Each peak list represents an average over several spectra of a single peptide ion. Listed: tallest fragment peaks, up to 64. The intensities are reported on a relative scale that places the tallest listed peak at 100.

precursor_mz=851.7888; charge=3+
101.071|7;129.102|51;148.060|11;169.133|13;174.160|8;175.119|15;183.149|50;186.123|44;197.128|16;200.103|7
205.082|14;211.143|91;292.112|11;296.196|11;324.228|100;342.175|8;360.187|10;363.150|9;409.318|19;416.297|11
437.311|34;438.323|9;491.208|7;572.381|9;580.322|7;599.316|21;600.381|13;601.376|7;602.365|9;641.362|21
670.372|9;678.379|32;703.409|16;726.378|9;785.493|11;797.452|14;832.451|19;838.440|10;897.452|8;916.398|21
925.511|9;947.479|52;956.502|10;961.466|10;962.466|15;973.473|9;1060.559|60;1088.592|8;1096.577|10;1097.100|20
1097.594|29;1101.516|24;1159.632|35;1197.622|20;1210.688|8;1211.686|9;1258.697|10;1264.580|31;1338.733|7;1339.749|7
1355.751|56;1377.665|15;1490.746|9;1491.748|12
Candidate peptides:
1. SSGKPAIGVGAGN(+0.98)TPVVIDETADIKR [0.99]
Calculated monoisotopic mass: 2552.3446 Da
Intensity explained: 33%
Backbone bonds with an ion: 14 of 25
Protein match: Bifunctional aldehyde-alcohol dehydrogenase AdhE (adhE, P0A9Q7)
Protein positions: 204-229
Taxon: Escherichia coli
Ion assignments: y1 (175.119), y3 (416.297), y5 (602.365), y6 (703.409), y7 (832.451), y8 (947.479), y9 (1060.559), y10 (1159.632), y10^2 (580.322), y11 (1258.697), y12 (1355.751), y12^2 (678.379), b4 (360.187), b7 (641.362), b9 (797.452), b11 (925.511), y12-NH3 (1338.733), y22-H2O^2 (1088.592), b4-H2O (342.175), internal PVV (296.196), y12-NH3 13C (1339.749)

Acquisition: Organism(s): Escherichia coli. Precursors were fragmented using HCD.